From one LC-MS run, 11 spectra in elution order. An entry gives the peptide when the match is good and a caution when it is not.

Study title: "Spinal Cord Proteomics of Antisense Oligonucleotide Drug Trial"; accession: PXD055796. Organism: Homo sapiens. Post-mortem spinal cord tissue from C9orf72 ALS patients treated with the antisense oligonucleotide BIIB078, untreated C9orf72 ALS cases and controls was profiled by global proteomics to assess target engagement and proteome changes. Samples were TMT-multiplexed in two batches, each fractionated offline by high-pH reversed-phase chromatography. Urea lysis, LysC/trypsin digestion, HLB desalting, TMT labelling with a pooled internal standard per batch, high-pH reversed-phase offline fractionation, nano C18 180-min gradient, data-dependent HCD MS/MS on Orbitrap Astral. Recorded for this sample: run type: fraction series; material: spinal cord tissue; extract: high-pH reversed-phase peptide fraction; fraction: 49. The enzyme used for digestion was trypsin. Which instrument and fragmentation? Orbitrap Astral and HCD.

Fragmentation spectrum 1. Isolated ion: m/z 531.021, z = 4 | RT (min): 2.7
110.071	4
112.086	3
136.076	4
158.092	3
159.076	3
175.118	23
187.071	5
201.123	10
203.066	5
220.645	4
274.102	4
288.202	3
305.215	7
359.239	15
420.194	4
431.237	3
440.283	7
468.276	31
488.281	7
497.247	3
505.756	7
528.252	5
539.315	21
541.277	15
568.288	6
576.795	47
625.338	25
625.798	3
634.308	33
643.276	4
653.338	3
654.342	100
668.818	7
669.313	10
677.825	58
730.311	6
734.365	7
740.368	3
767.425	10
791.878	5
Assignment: [+304.2071]-YADLSDAANRN[+0.9840]HEALR
Assignment confidence: very likely
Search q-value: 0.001
From protein: Peripherin (PRPH, P41219)
Protein positions: 291-306
Taxon: Homo sapiens
Fragment annotation: {"175.12": "y1", "288.20": "y2", "359.24": "y3", "488.28": "y4", "625.34": "y5", "740.37": "y6", "505.76": "y8++", "541.28": "y9++", "576.80": "y10++", "634.31": "y11++", "677.83": "y12++", "734.37": "y13++", "791.88": "y14++", "528.25": "y14+++", "468.28": "b1", "539.32": "b2", "654.34": "b3", "767.43": "b4", "158.09": "y1-NH3", "497.25": "y8-NH3++", "625.80": "y11-NH3++", "668.82": "y12-H2O++", "669.31": "y12-NH3++", "440.28": "a1", "159.08": "internal AD-CO", "187.07": "internal AD", "201.12": "internal LS", "203.07": "internal SD", "274.10": "internal SDA", "110.07": "imm H", "112.09": "imm R-NH3", "136.08": "imm Y", "305.22": "tag ion"}

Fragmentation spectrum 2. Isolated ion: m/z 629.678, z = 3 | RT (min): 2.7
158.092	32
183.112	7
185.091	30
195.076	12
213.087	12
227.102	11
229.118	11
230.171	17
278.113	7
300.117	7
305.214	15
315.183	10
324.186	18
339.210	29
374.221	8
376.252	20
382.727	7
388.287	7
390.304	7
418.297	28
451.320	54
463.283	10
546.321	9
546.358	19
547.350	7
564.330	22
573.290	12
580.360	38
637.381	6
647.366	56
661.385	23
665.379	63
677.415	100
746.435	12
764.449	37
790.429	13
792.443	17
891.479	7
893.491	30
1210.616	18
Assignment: [+304.2071]-ASTTVETTDPEK[+304.2071]
Assignment confidence: near certain
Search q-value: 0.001
From protein: Rab GDP dissociation inhibitor alpha (GDI1, P31150)
Protein positions: 353-364
Taxon: Homo sapiens
Fragment annotation: {"451.32": "y1", "580.36": "y2", "677.42": "y3", "339.21": "y3++", "792.44": "y4", "376.25": "b1", "463.28": "b2", "564.33": "b3", "665.38": "b4", "764.45": "b5", "893.49": "b6", "1210.62": "b9", "546.32": "b3-H2O", "647.37": "b4-H2O", "746.44": "b5-H2O", "637.38": "a4", "185.09": "internal DP-CO", "213.09": "internal DP", "227.10": "internal PE", "229.12": "internal VE", "305.21": "tag ion"}

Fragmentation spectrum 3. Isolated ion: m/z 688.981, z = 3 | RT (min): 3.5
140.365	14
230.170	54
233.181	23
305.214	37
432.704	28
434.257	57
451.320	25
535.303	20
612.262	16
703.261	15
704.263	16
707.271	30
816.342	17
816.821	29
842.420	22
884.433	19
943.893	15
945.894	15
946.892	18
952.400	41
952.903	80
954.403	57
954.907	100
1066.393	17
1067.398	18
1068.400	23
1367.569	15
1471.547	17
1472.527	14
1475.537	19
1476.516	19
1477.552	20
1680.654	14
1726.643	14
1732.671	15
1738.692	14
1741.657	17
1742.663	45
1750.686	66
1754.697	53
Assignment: [+304.2071]-ETYGEMADC[+57.0215]C[+57.0215]AK[+304.2071] with a sodium ion in place of a proton (+21.982 Da) (unlocalised)
Assignment confidence: very likely
From protein: Albumin (ALB, P02768)
Protein positions: 106-117
Taxon: Homo sapiens
Fragment annotation: {"451.32": "y1", "842.42": "y4", "1367.57": "y9", "816.34": "y11++", "434.26": "b1", "535.30": "b2", "884.43": "b5", "305.21": "tag ion"}

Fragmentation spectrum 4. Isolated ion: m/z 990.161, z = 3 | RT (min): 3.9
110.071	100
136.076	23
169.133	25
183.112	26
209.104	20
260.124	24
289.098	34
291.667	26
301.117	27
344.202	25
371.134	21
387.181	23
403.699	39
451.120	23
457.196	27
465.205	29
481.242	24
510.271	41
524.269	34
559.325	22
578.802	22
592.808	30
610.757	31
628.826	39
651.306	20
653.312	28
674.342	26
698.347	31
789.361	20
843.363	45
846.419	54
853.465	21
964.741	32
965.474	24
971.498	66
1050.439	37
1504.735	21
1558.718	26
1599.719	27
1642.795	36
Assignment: [+304.2071]-RDDDGALHAAC[+57.0215]QVQPSATLDAAQPR as its M+1 isotope
Assignment confidence: toss-up
Fragment annotation: {"403.70": "b4++", "524.27": "b7++", "592.81": "b8++", "853.47": "y8-H2O", "559.33": "b2-NH3", "674.34": "b3-NH3", "789.36": "b4-NH3", "260.12": "internal SAT", "110.07": "imm H"}

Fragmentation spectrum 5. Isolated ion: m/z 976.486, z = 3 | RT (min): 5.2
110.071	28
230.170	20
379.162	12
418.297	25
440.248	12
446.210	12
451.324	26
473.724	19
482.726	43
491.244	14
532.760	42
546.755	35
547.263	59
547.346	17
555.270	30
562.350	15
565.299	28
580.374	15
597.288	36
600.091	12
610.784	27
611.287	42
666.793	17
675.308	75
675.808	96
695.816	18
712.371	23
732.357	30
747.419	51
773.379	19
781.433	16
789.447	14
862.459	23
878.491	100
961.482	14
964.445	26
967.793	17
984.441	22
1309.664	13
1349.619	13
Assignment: [+304.2071]-MEFHDQQELTPSTAEPSDQK[+304.2071] as its M+1 isotope
Assignment confidence: very likely
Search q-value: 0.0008
From protein: Microtubule-associated protein 2 (MAP2, P11137)
Protein positions: 159-178
Taxon: Homo sapiens
Fragment annotation: {"451.32": "y1", "781.43": "y4", "878.49": "y5", "565.30": "b2", "712.37": "b3", "964.45": "b5", "482.73": "b5++", "546.76": "b6++", "610.78": "b7++", "1349.62": "b8", "675.31": "b8++", "562.35": "y2-NH3", "473.72": "b5-H2O++", "666.79": "b8-NH3++", "773.38": "b10-H2O++", "110.07": "imm H", "611.29": "b7++ isotope", "675.81": "b8++ isotope"}

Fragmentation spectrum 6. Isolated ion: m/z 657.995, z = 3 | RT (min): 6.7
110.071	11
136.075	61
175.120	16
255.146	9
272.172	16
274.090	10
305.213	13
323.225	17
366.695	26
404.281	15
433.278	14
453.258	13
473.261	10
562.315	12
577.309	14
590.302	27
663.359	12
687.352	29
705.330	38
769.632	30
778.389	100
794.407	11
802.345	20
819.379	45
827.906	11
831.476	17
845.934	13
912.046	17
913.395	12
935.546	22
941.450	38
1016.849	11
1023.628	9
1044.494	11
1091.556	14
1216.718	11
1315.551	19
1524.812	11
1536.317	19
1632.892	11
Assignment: [+304.2071]-QETDYVLNN[+0.9840]GFNPR
Assignment confidence: near certain
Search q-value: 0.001
From protein: 1-phosphatidylinositol 4,5-bisphosphate phosphodiesterase delta-3 (PLCD3, Q8N3E9)
Protein positions: 702-715
Taxon: Homo sapiens
Fragment annotation: {"175.12": "y1", "272.17": "y2", "590.30": "y5", "705.33": "y6", "819.38": "y7", "433.28": "b1", "562.32": "b2", "663.36": "b3", "778.39": "b4", "941.45": "b5", "255.15": "y2-NH3", "802.35": "y7-NH3", "136.08": "imm Y", "305.21": "tag ion"}

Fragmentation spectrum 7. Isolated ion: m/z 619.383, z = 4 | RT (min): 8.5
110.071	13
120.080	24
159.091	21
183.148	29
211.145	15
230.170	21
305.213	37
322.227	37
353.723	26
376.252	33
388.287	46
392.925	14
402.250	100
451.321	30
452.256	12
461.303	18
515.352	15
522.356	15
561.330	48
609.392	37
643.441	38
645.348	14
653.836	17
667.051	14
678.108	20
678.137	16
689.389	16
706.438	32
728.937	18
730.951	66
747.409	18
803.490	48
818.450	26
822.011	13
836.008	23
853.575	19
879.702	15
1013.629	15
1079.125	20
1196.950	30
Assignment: [+304.2071]-AQGWAPLK[+304.2071]PLPPSAK[+304.2071] as its M+1 isotope
Assignment confidence: near certain
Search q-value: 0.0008
From protein: Copine-1 (CPNE1, Q99829)
Protein positions: 515-529
Taxon: Homo sapiens
Fragment annotation: {"451.32": "y1", "522.36": "y2", "609.39": "y3", "706.44": "y4", "353.72": "y4++", "803.49": "y5", "402.25": "y5++", "1013.63": "y7", "376.25": "b1", "561.33": "b3", "747.41": "b4", "818.45": "b5", "730.95": "b8++", "836.01": "b10++", "183.15": "internal PL-CO", "211.15": "internal PL", "643.44": "internal PLK[+304.2071]", "853.58": "internal PLK[+304.2071]PL", "159.09": "imm W", "305.21": "tag ion"}

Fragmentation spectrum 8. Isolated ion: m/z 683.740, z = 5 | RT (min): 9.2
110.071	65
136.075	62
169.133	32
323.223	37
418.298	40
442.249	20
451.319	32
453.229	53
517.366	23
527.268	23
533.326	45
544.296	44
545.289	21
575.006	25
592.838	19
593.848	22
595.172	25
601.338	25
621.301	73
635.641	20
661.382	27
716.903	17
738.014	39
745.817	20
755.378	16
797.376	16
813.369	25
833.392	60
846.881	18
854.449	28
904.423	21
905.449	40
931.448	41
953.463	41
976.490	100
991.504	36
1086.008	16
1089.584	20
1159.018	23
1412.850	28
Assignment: [+304.2071]-LDQEDALLGSYPVDDGC[+57.0215]RIHVIDHSGAR as its M+2 isotope
Assignment confidence: very likely
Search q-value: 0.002
From protein: Tubulin-folding cofactor B (TBCB, Q99426)
Protein positions: 67-94
Taxon: Homo sapiens
Fragment annotation: {"527.27": "y5", "755.38": "y7", "854.45": "y8", "991.50": "y9", "418.30": "b1", "533.33": "b2", "661.38": "b3", "905.45": "b5", "976.49": "b6", "1089.58": "b7", "110.07": "imm H", "136.08": "imm Y"}

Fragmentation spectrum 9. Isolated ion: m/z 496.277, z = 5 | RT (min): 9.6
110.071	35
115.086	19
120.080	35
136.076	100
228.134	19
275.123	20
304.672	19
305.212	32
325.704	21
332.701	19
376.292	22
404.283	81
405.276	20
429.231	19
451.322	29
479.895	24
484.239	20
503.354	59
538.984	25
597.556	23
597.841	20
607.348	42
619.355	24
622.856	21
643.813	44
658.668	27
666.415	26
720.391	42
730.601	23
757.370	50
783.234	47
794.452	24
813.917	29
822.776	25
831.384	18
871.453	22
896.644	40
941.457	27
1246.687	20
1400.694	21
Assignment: [+304.2071]-VVYALLNLYEHHHSAHLR as its M+1 isotope
Assignment confidence: very likely
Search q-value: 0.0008
From protein: Lanosterol synthase (LSS, P48449)
Protein positions: 295-312
Taxon: Homo sapiens
Fragment annotation: {"720.39": "y6", "429.23": "y7++", "643.81": "y10++", "757.37": "y12++", "813.92": "y13++", "658.67": "y16+++", "404.28": "b1", "503.35": "b2", "666.42": "b3", "376.29": "a1", "228.13": "internal LN", "275.12": "internal HH", "110.07": "imm H", "136.08": "imm Y", "305.21": "tag ion"}

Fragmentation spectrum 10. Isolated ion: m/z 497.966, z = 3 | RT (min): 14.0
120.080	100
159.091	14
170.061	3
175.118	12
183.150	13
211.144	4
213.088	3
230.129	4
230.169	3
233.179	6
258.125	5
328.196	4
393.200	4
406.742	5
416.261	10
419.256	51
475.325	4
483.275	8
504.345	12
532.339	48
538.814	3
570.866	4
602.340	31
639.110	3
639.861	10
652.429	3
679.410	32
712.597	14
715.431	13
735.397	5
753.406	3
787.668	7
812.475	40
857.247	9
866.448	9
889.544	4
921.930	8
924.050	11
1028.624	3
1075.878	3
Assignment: [+304.2071]-NIFPIWALGR as its M+1 isotope
Assignment confidence: near certain
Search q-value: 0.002
From protein: Lanosterol synthase (LSS, P48449)
Protein positions: 709-718
Taxon: Homo sapiens
Fragment annotation: {"175.12": "y1", "416.26": "y4", "602.34": "y5", "715.43": "y6", "812.48": "y7", "406.74": "y7++", "419.26": "b1", "532.34": "b2", "679.41": "b3", "889.54": "b5", "328.20": "y3-NH3", "504.35": "a2", "183.15": "internal PI-CO", "211.14": "internal PI", "230.13": "internal WA-CO", "258.13": "internal WA", "120.08": "imm F", "159.09": "imm W"}

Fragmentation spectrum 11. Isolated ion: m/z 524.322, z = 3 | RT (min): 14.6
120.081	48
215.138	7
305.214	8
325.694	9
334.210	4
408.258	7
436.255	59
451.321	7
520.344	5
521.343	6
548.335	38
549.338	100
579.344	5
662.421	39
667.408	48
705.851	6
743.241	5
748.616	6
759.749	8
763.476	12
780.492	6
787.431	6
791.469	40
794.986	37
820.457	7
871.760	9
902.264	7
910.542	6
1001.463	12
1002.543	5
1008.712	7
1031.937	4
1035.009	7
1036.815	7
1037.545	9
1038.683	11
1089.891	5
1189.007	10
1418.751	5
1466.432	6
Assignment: [+304.2071]-MILELFS[-18.0106]K[+304.2071]
Assignment confidence: very likely
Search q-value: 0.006
From protein: Glutathione S-transferase omega-1 (GSTO1, P78417)
Protein positions: 115-122
Taxon: Homo sapiens
Fragment annotation: {"451.32": "y1", "520.34": "y2", "667.41": "y3", "334.21": "y3++", "780.49": "y4", "436.26": "b1", "549.34": "b2", "662.42": "b3", "791.47": "b4", "325.69": "y3-NH3++", "763.48": "y4-NH3", "408.26": "a1", "521.34": "a2", "120.08": "imm F", "305.21": "tag ion"}